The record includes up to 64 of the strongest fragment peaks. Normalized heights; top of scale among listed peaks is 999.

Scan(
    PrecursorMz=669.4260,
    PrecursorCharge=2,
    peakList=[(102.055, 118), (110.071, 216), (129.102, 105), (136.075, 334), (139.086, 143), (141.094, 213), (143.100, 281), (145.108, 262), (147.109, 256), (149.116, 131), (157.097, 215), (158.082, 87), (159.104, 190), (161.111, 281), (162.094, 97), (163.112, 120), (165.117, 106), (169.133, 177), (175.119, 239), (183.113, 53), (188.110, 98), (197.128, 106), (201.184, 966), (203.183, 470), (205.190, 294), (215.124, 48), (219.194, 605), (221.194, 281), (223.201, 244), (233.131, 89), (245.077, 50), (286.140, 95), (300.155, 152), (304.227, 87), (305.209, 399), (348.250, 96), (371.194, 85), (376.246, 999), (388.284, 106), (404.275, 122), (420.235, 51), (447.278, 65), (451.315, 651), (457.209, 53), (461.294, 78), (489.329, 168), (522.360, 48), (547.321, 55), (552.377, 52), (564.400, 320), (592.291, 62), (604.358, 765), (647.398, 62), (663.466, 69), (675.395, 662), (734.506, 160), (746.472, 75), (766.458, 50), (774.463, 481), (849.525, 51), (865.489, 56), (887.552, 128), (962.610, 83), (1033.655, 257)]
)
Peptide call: (itraq8)-ALDAVLK(itraq8)
Match confidence: 90%
Alternatives: none in contention
Modifications: an iTRAQ 8-plex tag on the N-terminus and an iTRAQ 8-plex tag on K7 | Elemental formula: C47[13C]14H108N14[15N]2O16 | Theoretical neutral mass: 1336.8540 Da | Precursor mass error: -12.3 ppm | Taxon: Phaeodactylum tricornutum | Measured neutral mass: 1336.837 Da | Residues whose order the peaks leave open: none
Ion assignments:
DAV internal 286.140
LDA internal 300.155
whole tag 305.209
a1+ 348.250
b1+ 376.246
y1+ 451.315
b2+ 489.329
y2+ 564.400
b3+ 604.358
a4+ 647.398
y3+ 663.466
b4+ 675.395
y4+ 734.506
a5+ 746.472
b5+ 774.463
y5+ 849.525
b6+ 887.552
y6+ 962.610

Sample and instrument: The sample derives from Phaeodactylum tricornutum. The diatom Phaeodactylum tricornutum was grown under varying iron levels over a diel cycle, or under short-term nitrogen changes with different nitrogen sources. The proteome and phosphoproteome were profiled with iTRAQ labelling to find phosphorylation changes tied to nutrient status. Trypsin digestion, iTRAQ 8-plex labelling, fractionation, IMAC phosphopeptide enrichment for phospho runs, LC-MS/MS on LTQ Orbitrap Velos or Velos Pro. Sample details: material: cells. The enzyme used for digestion was trypsin. Data acquired on LTQ Orbitrap Velos.